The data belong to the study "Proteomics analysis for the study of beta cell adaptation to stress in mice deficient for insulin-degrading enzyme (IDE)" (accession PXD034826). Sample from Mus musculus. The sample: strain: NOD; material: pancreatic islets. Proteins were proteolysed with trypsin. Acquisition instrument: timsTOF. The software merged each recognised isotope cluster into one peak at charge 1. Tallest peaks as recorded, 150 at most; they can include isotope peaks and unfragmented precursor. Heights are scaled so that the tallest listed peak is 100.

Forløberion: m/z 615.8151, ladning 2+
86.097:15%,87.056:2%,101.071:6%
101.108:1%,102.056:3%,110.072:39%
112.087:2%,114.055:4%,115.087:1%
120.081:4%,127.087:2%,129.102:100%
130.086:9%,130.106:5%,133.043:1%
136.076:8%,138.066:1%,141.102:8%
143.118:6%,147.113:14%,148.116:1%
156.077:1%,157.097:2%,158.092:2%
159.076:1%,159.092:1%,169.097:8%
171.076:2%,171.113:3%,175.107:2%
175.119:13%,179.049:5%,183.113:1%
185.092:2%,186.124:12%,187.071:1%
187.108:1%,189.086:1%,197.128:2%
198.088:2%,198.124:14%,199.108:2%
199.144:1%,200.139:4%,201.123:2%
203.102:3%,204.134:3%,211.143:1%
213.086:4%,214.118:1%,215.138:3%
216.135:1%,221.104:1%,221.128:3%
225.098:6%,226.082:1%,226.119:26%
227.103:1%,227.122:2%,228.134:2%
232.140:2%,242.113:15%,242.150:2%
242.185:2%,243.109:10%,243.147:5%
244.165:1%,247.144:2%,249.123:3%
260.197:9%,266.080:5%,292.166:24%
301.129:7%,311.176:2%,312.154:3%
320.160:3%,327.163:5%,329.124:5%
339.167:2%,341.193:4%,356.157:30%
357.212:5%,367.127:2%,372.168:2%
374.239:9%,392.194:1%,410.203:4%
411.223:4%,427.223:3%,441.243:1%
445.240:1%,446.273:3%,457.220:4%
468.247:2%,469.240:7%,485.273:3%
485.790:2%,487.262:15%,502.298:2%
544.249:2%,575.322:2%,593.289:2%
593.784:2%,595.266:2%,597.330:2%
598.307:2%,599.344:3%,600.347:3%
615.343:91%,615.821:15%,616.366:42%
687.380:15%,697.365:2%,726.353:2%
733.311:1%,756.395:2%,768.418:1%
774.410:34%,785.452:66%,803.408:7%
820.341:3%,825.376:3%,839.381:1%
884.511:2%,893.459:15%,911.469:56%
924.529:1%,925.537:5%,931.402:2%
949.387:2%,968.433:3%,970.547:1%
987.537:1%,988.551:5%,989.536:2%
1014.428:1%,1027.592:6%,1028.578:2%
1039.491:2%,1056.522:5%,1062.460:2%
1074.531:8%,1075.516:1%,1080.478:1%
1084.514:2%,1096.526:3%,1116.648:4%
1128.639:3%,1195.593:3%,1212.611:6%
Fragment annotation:
immonium L/I 86.097
immonium H 110.072
immonium R-NH3 112.087
a1 129.102
a1 iso1 130.106
immonium Y 136.076
int. PA-CO 141.102
b1 157.097
y1-NH3 158.092
int. AS 159.076
int. PA 169.097
y1 175.119
int. SL-H2O 183.113
int. SL 201.123
int. LP 211.143
int. HS 225.098
y2 232.140
a2 292.166
int. YH 301.129
b2 320.160
b3 457.220
y5 487.262
b4 544.249
y6 600.347
y7 687.380
b6-H2O 726.353
y8-H2O 756.395
y8 774.410
y9-H2O 893.459
y9 911.469
y10 1074.531
Likeliest peptide: (cam)-VYHSSLPASGR
Confidence: fair
Next best: none close
Neutral mass: 1229.616 Da